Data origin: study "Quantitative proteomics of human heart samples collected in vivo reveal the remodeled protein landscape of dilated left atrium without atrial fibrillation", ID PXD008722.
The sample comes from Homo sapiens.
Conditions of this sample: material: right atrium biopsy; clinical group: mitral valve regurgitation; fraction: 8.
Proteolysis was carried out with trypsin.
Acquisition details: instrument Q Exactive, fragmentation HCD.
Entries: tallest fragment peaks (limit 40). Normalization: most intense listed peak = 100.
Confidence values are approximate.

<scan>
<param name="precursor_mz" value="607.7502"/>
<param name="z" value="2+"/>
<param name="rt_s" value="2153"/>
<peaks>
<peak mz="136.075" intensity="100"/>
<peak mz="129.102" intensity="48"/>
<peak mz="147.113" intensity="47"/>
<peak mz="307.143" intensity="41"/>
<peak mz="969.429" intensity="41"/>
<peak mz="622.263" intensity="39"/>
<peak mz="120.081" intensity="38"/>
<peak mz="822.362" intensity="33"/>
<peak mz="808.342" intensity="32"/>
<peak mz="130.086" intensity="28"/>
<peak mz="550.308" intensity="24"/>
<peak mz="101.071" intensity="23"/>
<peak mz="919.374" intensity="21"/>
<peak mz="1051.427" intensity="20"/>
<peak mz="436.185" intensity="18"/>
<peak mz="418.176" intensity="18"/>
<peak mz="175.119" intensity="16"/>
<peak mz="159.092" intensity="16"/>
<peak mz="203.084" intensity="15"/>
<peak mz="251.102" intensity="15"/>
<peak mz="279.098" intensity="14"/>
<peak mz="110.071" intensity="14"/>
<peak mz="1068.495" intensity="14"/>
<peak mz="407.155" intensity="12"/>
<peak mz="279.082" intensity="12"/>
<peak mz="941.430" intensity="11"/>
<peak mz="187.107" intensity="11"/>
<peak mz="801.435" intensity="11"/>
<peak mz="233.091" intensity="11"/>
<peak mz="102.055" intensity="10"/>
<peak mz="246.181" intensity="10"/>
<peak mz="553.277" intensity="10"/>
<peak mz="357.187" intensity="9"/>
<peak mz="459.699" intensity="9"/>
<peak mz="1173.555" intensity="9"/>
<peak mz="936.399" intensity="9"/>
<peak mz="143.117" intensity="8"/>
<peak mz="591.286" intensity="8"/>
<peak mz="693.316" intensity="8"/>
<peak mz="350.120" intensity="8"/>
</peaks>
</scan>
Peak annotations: 147.113: y_1 | 307.143: y_2 | 436.185: y_3 | 622.263: y_4 | 808.342: y_5 | 936.399: y_6 | 1051.427: y_7 | 279.098: b_2 | 407.155: b_3 | 129.102: y_1-H2O | 130.086: y_1-NH3 | 418.176: y_3-H2O | 919.374: y_6-NH3 | 459.699: y_6-H2O^2+ | 251.102: a_2 | 101.071: imm(Q) | 102.055: imm(E) | 136.075: imm(Y) | 159.092: imm(W)
Peptide matches:
1. YDQWWEC(+57.02)K (0.99)
Mods: carbamidomethylation on C7
Elemental formula: C56H71N13O16S
Error: -0.3 ppm
Cleavages seen: 7 of 7
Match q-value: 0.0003
Measured neutral mass: 1213.486 Da
Residues the ladder does not order: none